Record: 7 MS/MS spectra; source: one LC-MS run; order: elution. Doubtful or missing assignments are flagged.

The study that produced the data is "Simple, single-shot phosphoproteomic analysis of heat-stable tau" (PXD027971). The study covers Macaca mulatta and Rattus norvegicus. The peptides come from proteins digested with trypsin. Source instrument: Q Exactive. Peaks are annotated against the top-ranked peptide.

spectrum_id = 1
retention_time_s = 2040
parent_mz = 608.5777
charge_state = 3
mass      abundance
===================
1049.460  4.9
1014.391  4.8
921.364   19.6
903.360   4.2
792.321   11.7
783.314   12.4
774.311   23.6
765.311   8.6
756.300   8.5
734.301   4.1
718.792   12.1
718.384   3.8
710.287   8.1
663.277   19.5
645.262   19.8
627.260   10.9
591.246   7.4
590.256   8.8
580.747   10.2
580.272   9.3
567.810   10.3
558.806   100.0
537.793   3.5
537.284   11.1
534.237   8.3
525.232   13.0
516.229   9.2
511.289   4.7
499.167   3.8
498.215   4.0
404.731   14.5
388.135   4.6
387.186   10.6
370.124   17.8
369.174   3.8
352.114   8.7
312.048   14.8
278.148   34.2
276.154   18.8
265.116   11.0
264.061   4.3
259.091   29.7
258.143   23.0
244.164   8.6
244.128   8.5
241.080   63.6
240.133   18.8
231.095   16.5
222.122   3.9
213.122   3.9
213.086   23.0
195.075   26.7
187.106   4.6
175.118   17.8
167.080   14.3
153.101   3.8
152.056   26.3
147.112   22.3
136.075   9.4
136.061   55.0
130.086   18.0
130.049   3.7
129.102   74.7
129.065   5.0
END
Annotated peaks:
m/z 147.112: y1+ +K
m/z 276.154: y2+ +E
m/z 534.237: y4+ +EE
m/z 663.277: y5+ +E
m/z 792.321: y6+ +E
m/z 921.364: y7+ +E
m/z 1049.460: y8+ +K
m/z 525.232: y8++
m/z 718.792: y11++ +EEE
m/z 783.314: y12++ +E
m/z 259.091: b2+ +EE
m/z 388.135: b3+ +E
m/z 903.360: b7+
m/z 129.102: y1-H2O+
m/z 130.086: y1-NH3+
m/z 258.143: y2-H2O+
m/z 387.186: y3-H2O+
m/z 516.229: y4-H2O+
m/z 645.262: y5-H2O+
m/z 774.311: y6-H2O+
m/z 580.747: y9-H2O++
m/z 710.287: y11-NH3++
m/z 241.080: b2-H2O+
m/z 370.124: b3-H2O+
m/z 499.167: b4-H2O+
m/z 1014.391: b8-H2O+
m/z 231.095: a2+
ID: EEEEEEKEEEEEEK (prob. 98%)
Molecular formula: C72H110N16O39

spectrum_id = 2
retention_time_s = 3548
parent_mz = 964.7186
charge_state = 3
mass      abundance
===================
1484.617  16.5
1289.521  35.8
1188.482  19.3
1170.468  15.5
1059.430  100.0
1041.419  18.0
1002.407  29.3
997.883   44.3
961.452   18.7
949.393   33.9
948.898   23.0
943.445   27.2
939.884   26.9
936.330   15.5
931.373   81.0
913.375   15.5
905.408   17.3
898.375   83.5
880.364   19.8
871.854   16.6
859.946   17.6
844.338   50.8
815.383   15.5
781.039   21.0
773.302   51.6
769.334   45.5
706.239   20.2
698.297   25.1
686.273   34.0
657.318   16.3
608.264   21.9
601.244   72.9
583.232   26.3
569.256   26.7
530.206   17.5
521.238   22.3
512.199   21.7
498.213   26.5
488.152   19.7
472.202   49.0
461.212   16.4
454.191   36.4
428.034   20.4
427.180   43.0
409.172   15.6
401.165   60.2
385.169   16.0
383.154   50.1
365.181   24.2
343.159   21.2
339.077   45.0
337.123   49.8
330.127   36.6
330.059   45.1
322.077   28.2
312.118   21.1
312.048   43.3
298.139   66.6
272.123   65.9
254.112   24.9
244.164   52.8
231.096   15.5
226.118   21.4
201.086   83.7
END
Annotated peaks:
m/z 244.164: y2+ +PK
m/z 686.273: y6+
m/z 773.302: y7+ +S
m/z 844.338: y8+ +A
m/z 931.373: y9+ +S
m/z 1002.407: y10+ +A
m/z 1059.430: y11+ +G
m/z 1188.482: y12+ +E
m/z 1289.521: y13+ +T
m/z 997.883: y20++
m/z 201.086: b2+ +EA
m/z 272.123: b3+ +A
m/z 401.165: b4+ +E
m/z 472.202: b5+ +A
m/z 601.244: b6+ +E
m/z 698.297: b7+ +P
m/z 769.334: b8+ +A
m/z 898.375: b9+ +E
m/z 961.452: y11-H3PO4+
m/z 1041.419: y11-H2O+
m/z 1170.468: y12-H2O+
m/z 871.854: y18-H3PO4++
m/z 948.898: y20-H3PO4++
m/z 254.112: b3-H2O+
m/z 383.154: b4-H2O+
m/z 454.191: b5-H2O+
m/z 583.232: b6-H2O+
m/z 880.364: b9-H2O+
m/z 231.096: int(ET)
m/z 298.139: int(AEP)
m/z 312.118: int(EAE-H2O)
m/z 322.077: int(PGS(+79.97))
m/z 330.127: int(EAE)
m/z 343.159: int(AAEA)
m/z 385.169: int(PSAE)
m/z 427.180: int(EAEP)
m/z 949.393: y20-H3PO4++ iso1
ID: EAAEAEPAEPGS(+79.97)PSAETEGASASSTSS(+79.97)PK (prob. 55%); alternatively EAAEAEPAEPGSPS(+79.97)AETEGASASSTSS(+79.97)PK (prob. 15%); alternatively EAAEAEPAEPGS(+79.97)PSAETEGASASSTS(+79.97)SPK (prob. 10%)

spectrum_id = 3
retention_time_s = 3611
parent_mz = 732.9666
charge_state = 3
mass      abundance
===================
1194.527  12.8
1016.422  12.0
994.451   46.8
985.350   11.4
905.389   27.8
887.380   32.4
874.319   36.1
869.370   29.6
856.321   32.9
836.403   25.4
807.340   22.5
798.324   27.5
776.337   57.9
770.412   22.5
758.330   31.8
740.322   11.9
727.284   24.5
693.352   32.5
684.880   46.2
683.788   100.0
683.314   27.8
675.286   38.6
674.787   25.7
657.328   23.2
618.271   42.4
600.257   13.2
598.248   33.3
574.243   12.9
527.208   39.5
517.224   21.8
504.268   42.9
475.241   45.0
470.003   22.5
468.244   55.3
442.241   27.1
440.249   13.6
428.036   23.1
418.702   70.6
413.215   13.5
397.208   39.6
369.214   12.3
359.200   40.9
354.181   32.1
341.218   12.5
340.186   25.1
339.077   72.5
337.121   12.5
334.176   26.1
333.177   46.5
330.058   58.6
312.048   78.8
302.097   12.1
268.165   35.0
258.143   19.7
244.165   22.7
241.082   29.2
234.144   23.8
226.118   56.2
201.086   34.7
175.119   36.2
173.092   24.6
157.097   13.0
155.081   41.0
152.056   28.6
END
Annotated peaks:
m/z 333.177: y3+ +GEK
m/z 874.319: y8+
m/z 155.081: b2+ +GP
m/z 268.165: b3+ +L
m/z 397.208: b4+ +E
m/z 468.244: b5+ +A
m/z 693.352: b7+ +PQ
m/z 994.451: b10+ +DGE
m/z 1194.527: b12+ +AE
m/z 258.143: y2-H2O+
m/z 517.224: y5-H3PO4+
m/z 618.271: y6-H3PO4+
m/z 776.337: y8-H3PO4+
m/z 905.389: y9-H3PO4+
m/z 985.350: y9-H2O+
m/z 369.214: a4+
m/z 440.249: a5+
m/z 727.284: prec-NH3+++
m/z 302.097: int(DGE)
m/z 340.186: int(PLE)
m/z 527.208: int(PQDGE)
m/z 598.248: int(PQDGEA)
ID: GPLEAPQDGEAEEGTTS(+79.97)DGEK (prob. 95%); alternatively GPLEAPQDGEAEEGTT(+79.97)SDGEK (prob. 5%)
Molecular formula: C85H134N23O43P

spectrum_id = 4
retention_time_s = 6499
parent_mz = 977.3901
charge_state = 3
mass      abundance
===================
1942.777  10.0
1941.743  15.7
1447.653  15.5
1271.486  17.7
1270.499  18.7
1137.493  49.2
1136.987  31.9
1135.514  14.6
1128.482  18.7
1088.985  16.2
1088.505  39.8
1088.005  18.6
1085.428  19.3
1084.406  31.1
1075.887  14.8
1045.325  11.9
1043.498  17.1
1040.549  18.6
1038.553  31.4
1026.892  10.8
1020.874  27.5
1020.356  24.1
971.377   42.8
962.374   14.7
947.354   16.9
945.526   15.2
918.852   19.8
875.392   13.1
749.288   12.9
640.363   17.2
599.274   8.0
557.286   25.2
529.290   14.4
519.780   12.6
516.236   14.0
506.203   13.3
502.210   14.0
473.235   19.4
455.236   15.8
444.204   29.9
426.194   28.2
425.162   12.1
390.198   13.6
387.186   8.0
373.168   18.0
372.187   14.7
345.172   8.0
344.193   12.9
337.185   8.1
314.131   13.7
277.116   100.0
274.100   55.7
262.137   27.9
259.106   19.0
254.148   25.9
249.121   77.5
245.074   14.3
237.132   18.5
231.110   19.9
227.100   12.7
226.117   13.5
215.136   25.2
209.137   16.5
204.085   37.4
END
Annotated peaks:
m/z 262.137: y2+ +DK
m/z 506.203: y4+ +ED
m/z 749.288: y6+ +NE
m/z 1045.325: y8+ +S(+79.97)E
m/z 277.116: b2+ +EF
m/z 390.198: b3+ +I
m/z 947.354: y8-H3PO4+
m/z 1084.406: y9-H3PO4+
m/z 1941.743: y17-H3PO4+
m/z 1075.887: y18-H2O++
m/z 1085.428: y19-H3PO4++
m/z 259.106: b2-H2O+
m/z 372.187: b3-H2O+
m/z 473.235: b4-H2O+
m/z 249.121: a2+
m/z 971.377: prec-H2O+++
m/z 274.100: int(TGD)
m/z 314.131: int(PTD)
m/z 373.168: int(TGDV)
m/z 387.186: int(ITGD)
ID: EFITGDVEPTDAESAWHS(+79.97)ENEEDDK (prob. 90%)
Molecular formula: C120H173N30O54P

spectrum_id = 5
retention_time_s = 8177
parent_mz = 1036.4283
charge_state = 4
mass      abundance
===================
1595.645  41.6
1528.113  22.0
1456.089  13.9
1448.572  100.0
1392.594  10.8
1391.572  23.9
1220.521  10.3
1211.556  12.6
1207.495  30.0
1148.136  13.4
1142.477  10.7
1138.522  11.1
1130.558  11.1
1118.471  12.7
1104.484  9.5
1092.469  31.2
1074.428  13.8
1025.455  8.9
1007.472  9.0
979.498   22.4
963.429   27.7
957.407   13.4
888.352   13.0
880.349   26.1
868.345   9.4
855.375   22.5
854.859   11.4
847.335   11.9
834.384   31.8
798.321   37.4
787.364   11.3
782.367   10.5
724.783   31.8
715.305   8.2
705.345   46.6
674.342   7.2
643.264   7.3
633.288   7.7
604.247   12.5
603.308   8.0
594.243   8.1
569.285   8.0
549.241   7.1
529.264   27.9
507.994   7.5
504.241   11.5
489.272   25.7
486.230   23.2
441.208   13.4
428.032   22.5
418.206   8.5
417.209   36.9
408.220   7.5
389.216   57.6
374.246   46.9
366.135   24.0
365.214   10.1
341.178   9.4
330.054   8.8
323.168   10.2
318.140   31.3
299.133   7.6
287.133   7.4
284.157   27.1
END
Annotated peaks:
m/z 374.246: y3+ +AKR
m/z 489.272: y4+ +D
m/z 705.345: y6+ +SE
m/z 834.384: y7+ +E
m/z 963.429: y8+ +E
m/z 1092.469: y9+ +E
m/z 1207.495: y10+ +D
m/z 604.247: y10++
m/z 318.140: b3+ +YGP
m/z 417.209: b4+ +V
m/z 504.241: b5+ +S
m/z 603.308: b6+ +V
m/z 674.342: b7+ +A
m/z 1448.572: y13-H3PO4+
m/z 724.783: y13-H3PO4++
m/z 1595.645: y14-H3PO4+
m/z 798.321: y14-H3PO4++
m/z 854.859: y15-H3PO4++
m/z 1391.572: y25-H3PO4++
m/z 486.230: b5-H2O+
m/z 389.216: a4+
m/z 284.157: int(PVS)
m/z 287.133: int(SGAA)
m/z 341.178: int(GPVS)
m/z 569.285: int(PVSVAD)
ID: YGPVSVADTTGSGAADAKDDDDIDLFGS(+79.97)DDEEESEDAKR (prob. 90%)
Molecular formula: C166H253N44O78P

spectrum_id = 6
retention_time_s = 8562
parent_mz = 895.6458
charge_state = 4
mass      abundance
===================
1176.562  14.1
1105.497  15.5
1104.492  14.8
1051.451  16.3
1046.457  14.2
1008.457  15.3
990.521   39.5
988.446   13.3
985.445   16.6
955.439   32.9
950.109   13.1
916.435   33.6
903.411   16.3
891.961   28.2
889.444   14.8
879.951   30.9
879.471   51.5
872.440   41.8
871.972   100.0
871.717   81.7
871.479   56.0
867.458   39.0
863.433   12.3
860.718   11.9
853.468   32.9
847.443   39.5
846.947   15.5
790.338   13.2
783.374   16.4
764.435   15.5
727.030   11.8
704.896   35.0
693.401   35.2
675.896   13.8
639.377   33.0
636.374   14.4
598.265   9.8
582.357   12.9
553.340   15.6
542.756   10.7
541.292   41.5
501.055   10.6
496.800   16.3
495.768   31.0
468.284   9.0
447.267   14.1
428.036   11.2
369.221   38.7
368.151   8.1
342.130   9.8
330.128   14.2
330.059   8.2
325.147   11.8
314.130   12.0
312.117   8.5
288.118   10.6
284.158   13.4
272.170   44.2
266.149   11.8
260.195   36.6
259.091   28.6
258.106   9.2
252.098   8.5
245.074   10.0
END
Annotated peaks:
m/z 260.195: y2+ +IK
m/z 582.357: y6+
m/z 639.377: y7+ +G
m/z 853.468: y9+ +DV
m/z 990.521: y10+ +H
m/z 495.768: y10++
m/z 879.471: y17++
m/z 330.128: b3+ +AEE
m/z 468.284: y5-NH3+
m/z 312.117: b3-H2O+
ID: AEETGMS(+79.97)SEDDGLPRS(+79.97)PPEMSLLHDVGPGPAIK (prob. 20%); alternatively AEETGMSS(+79.97)EDDGLPRS(+79.97)PPEMSLLHDVGPGPAIK (prob. 15%); alternatively AEETGMSSEDDGLPRS(+79.97)PPEMS(+79.97)LLHDVGPGPAIK (prob. 5%); alternatively AEETGMS(+79.97)S(+79.97)EDDGLPRSPPEMSLLHDVGPGPAIK (prob. 5%)

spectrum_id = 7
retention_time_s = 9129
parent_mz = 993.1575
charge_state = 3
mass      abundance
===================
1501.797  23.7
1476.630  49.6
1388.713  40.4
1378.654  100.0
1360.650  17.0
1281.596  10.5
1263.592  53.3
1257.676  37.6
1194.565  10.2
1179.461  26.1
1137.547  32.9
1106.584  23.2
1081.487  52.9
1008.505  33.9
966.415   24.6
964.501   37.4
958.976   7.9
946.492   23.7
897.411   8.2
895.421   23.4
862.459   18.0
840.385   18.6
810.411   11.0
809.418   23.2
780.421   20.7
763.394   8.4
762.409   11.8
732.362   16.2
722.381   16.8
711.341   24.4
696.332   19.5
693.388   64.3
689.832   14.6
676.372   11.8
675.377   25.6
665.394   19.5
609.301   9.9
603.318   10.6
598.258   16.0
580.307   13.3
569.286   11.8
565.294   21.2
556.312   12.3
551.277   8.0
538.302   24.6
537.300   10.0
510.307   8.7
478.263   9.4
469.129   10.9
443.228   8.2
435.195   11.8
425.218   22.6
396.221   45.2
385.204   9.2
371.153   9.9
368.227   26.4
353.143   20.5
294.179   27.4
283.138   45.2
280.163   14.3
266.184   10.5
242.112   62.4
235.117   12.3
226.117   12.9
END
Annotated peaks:
m/z 469.129: y4+
m/z 1179.461: y10+
m/z 1476.630: y13+ +PTV
m/z 283.138: b3+ +GPQ
m/z 396.221: b4+ +L
m/z 693.388: b7+ +PTV
m/z 780.421: b8+ +S
m/z 964.501: b10+ +PS
m/z 1257.676: b13+ +PPV
m/z 1388.713: b14+ +M
m/z 1501.797: b15+ +I
m/z 242.112: y3-H3PO4+
m/z 371.153: y4-H3PO4+
m/z 1081.487: y10-H3PO4+
m/z 1281.596: y12-H3PO4+
m/z 1378.654: y13-H3PO4+
m/z 689.832: y13-H3PO4++
m/z 675.377: b7-H2O+
m/z 762.409: b8-H2O+
m/z 763.394: b8-NH3+
m/z 946.492: b10-H2O+
m/z 368.227: a4+
m/z 665.394: a7+
m/z 226.117: int(PQ)
m/z 235.117: int(PH)
m/z 294.179: int(PPV)
m/z 385.204: int(PTVS)
m/z 425.218: int(PPVM)
m/z 435.195: int(PHAE)
m/z 443.228: int(MIPT)
m/z 478.263: int(PSPPV)
m/z 537.300: int(PQLPT)
m/z 538.302: int(PPVMI)
m/z 569.286: int(PTVSPS)
m/z 598.258: int(PHAEY)
m/z 603.318: int(PTVPHA)
m/z 609.301: int(PSPPVM)
m/z 711.341: int(PHAEYI)
ID: GPQLPTVSPSPPVMIPTVPHAEYIEGS(+79.97)P (prob. 90%)
Molecular formula: C132H206N31O43PS